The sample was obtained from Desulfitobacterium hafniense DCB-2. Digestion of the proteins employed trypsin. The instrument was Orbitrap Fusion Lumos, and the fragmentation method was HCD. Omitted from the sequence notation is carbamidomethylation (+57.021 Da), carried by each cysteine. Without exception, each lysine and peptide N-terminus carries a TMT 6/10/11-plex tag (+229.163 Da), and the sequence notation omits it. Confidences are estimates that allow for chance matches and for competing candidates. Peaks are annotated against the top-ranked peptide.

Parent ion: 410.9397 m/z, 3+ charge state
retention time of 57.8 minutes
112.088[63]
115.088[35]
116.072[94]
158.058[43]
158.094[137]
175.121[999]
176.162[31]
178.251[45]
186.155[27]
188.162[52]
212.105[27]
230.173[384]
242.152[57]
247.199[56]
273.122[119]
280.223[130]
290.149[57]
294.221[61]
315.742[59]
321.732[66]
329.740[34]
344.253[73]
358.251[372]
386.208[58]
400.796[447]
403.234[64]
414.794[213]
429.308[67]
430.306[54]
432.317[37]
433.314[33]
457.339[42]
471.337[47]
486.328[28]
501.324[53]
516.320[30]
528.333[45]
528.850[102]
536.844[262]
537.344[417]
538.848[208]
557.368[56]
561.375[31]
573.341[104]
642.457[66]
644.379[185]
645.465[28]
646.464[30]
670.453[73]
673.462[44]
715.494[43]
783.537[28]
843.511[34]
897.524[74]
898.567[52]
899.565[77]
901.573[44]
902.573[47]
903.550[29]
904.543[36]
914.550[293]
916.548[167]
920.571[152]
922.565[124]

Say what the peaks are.
ion	m/z
y1	175.121
y2	290.149
y3	403.234
y4	516.320
y5	573.341
y6	644.379
b1 2+	294.221
b2 2+	329.740
b3	715.494
b3 2+	358.251
b4 2+	414.794
b5 2+	471.337
b6 2+	528.850
y1-NH3	158.094
y2-NH3	273.122
y3-NH3	386.208
internal AGI	242.152
R-NH3 immonium	112.088
cleaved tag	230.173

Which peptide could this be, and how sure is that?
KAGIIDR - very high

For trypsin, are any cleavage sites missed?
No cut occurred after K1, so the count is 1.